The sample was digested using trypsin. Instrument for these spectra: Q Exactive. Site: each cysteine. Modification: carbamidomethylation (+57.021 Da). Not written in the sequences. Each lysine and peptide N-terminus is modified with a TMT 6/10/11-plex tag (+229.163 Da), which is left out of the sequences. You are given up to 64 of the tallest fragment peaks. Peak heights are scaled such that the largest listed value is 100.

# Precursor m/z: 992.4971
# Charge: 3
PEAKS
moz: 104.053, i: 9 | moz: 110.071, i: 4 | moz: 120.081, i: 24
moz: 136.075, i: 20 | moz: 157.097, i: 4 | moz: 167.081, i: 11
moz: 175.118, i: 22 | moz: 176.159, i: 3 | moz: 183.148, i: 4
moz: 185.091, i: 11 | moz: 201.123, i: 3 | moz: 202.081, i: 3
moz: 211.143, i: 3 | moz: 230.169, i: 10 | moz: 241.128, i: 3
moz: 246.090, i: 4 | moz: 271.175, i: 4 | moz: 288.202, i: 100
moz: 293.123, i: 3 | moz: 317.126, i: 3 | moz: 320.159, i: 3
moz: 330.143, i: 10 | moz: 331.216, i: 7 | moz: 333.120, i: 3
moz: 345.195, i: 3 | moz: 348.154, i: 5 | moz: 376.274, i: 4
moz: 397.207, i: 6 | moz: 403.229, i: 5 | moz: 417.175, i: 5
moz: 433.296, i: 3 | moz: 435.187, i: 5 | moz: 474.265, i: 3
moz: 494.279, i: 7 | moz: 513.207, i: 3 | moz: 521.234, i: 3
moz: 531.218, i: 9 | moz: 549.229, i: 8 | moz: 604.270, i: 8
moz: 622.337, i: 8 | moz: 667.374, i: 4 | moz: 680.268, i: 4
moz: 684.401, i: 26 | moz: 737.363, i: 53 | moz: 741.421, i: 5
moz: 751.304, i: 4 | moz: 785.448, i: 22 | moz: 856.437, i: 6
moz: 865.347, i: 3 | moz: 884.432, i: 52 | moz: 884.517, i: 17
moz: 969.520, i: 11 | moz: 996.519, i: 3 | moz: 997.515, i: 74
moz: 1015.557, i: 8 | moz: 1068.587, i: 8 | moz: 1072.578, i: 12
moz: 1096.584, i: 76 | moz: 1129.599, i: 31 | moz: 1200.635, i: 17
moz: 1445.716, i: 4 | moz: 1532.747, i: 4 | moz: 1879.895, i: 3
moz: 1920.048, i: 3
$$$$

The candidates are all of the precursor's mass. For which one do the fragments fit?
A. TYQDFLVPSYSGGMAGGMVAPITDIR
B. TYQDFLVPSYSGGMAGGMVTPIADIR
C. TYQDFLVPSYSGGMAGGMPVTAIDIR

B
In terms of matched b and y ions, the counts are 19 for A, 21 for B and 18 for C.

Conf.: 0.99
Fragment matches: 175.118 is y1 | 288.202 is y2 | 403.229 is y3 | 474.265 is y4 | 684.401 is y6 | 785.448 is y7 | 884.517 is y8 | 1015.557 is y9 | 1072.578 is y10 | 1129.599 is y11 | 1200.635 is y12 | 1445.716 is y15 | 1532.747 is y16 | 1879.895 is y19 | 331.216 is b1 | 494.279 is b2 | 622.337 is b3 | 737.363 is b4 | 884.432 is b5 | 997.515 is b6 | 1096.584 is b7 | 271.175 is y2-NH3 | 667.374 is y6-NH3 | 856.437 is a5 | 969.520 is a6 | 1068.587 is a7 | 157.097 is int PS-CO | 167.081 is int PS-H2O | 183.148 is int PI-CO | 185.091 is int PS | 201.123 is int VT | 202.081 is int SGG | 211.143 is int PI | 246.090 is int GGM | 317.126 is int GGMA | 330.143 is int PSY-H2O | 333.120 is int SGGM | 348.154 is int PSY | 397.207 is int PIAD | 435.187 is int PSYS | 549.229 is int PSYSGG | 104.053 is Imm-M | 120.081 is Imm-F | 136.075 is Imm-Y | 230.169 is cleaved tag